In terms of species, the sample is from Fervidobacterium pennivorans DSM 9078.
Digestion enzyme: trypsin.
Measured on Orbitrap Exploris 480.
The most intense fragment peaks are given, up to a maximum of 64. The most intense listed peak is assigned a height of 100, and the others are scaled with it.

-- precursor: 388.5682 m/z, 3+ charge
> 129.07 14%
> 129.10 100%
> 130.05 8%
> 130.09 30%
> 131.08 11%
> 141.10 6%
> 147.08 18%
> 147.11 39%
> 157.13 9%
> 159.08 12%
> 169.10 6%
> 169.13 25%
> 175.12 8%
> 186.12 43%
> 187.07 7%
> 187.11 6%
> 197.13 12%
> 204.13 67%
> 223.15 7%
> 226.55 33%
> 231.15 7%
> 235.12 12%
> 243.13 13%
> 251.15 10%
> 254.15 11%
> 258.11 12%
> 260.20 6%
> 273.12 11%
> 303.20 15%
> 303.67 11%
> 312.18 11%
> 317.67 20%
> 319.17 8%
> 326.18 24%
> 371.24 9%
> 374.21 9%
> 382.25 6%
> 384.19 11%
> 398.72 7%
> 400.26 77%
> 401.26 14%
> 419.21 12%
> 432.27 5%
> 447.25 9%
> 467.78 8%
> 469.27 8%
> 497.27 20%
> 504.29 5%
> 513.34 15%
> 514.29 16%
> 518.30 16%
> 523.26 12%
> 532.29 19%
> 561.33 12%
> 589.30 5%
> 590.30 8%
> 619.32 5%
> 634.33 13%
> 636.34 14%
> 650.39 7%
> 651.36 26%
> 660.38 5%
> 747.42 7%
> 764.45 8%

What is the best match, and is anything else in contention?
KTGNIHIPVGK (99%)

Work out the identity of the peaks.
- y1, 147.11
- y2, 204.13
- y3, 303.20
- y4, 400.26
- y5, 513.34
- y7(2+), 382.25
- y9(2+), 467.78
- y9(3+), 312.18
- y10(2+), 518.30
- b6, 651.36
- b6(2+), 326.18
- b7, 764.45
- y1-H2O, 129.10
- y1-NH3, 130.09
- y2-H2O, 186.12
- y2-NH3, 187.11
- b4-NH3, 384.19
- b5-NH3, 497.27
- b6-NH3, 634.33
- b6-NH3(2+), 317.67
- b7-NH3, 747.42
- b7-NH3(2+), 374.21
- internal TG-CO, 131.08
- internal TG, 159.08
- internal PV-CO, 169.13
- internal PV, 197.13
- internal IH-CO, 223.15
- internal IH, 251.15
- internal PVG, 254.15
- internal TGN, 273.12